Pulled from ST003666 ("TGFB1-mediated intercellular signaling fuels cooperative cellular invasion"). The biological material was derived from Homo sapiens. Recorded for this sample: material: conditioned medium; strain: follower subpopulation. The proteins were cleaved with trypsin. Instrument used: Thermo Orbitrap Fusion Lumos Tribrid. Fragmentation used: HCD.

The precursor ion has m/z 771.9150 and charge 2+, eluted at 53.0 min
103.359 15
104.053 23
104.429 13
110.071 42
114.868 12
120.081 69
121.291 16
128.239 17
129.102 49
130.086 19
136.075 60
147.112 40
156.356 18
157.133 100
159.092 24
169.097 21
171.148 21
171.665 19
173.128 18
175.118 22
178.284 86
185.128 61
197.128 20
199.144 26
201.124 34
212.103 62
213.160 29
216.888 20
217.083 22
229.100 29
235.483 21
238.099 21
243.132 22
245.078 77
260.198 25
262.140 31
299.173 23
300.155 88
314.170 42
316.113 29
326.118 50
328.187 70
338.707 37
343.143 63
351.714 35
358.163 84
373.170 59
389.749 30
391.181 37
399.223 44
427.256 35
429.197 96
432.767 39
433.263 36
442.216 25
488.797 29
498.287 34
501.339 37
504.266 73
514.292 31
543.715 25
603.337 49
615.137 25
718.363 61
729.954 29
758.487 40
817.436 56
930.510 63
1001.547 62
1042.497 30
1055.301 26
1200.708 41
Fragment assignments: [(129.102, "y1-H2O"), (130.086, "y1-NH3"), (147.112, "y1"), (157.133, "a2"), (185.128, "b2"), (262.140, "y2"), (300.155, "b3"), (314.170, "internal ELA"), (316.113, "internal ADE"), (328.187, "internal LVD"), (358.163, "internal DEL"), (373.170, "y3-H2O"), (391.181, "y3"), (399.223, "internal ALVD"), (427.256, "internal ELAL"), (429.197, "b4"), (504.266, "y4"), (603.337, "y5"), (718.363, "y6"), (817.436, "y7"), (930.510, "y8"), (1001.547, "y9")]
Shortlist: {"LADELALVDVLEDK": "50%", "LADELALVDVIEDK": "50%"}